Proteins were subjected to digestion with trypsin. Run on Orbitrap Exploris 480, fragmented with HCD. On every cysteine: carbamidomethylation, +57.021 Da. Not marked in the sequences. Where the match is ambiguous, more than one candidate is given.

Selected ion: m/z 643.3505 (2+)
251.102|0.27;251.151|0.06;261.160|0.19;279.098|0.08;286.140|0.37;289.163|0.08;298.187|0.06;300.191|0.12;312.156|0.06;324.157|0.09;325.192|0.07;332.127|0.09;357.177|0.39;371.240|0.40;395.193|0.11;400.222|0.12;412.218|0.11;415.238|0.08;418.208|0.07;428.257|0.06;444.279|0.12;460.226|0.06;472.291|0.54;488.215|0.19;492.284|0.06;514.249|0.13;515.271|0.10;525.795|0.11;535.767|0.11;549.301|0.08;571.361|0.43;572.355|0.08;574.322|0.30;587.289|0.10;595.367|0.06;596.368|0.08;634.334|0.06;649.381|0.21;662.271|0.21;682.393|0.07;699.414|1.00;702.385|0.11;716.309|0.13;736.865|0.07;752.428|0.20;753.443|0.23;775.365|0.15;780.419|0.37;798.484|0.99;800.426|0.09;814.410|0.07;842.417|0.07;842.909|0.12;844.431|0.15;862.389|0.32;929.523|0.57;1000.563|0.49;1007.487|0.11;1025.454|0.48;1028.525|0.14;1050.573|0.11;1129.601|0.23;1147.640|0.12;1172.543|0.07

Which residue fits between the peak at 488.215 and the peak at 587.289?
With a residue mass of 99.068, valine (V) matches the gap of 99.074.

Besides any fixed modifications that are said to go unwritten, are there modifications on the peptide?
Nope.

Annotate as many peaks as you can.
699.414  y6
798.484  y7
929.523  y8
472.291  y4
1000.563  y9
571.361  y5
371.240  y3
357.177  b4
286.140  b3
1129.601  y10
488.215  b5
587.289  b6
332.127  int. EAM
814.410  b8
682.393  y6-NH3
460.226  a5

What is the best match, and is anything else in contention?
GVEAMVQVTPVR
Confidence in the match: 0.99

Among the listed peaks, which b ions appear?
b3, b4, b5, b6 and b8.